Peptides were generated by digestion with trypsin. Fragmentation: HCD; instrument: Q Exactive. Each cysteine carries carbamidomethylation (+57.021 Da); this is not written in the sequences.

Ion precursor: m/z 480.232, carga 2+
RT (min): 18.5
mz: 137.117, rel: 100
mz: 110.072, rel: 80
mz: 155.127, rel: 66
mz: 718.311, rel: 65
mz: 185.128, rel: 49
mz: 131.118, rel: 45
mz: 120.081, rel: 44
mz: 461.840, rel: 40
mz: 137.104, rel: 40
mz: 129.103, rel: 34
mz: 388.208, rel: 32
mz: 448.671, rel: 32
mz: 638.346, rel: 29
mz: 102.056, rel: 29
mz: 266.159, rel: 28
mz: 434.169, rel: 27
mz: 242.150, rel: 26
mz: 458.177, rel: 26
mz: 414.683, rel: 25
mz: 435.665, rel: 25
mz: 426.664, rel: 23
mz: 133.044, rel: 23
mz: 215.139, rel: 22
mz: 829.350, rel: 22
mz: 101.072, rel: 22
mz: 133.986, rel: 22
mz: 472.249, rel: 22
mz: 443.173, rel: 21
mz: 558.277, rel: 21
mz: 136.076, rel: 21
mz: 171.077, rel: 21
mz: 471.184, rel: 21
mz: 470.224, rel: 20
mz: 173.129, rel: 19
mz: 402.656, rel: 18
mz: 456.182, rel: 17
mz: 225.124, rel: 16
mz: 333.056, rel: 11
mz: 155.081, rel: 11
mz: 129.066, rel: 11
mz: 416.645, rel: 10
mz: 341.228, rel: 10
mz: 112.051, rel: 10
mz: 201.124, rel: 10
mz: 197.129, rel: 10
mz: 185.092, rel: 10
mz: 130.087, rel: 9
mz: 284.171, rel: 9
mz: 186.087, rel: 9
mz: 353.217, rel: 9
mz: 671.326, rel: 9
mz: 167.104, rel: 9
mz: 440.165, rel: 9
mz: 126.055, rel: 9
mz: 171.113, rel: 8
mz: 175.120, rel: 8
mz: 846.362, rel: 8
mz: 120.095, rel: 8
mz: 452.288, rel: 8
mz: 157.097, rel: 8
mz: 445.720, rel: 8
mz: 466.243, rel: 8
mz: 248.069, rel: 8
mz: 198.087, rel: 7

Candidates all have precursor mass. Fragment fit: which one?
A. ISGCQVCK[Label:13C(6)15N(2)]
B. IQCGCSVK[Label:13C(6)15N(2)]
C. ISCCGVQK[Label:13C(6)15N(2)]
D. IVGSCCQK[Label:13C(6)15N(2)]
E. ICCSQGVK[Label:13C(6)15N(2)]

IQCGCSVK[Label:13C(6)15N(2)], candidate B. Matched fragment ions of the b and y series: 3 for A, 6 for B, 3 for C, 2 for D and 2 for E.

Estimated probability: 0.99
Assigned peaks:
155.127	y1
341.228	y3
558.277	y5
718.311	y6
846.362	y7
242.150	b2
137.117	y1-18
829.350	y7-17
414.683	y7-18^2
225.124	b2-17
101.072	imm. Q
133.044	imm. C(cam)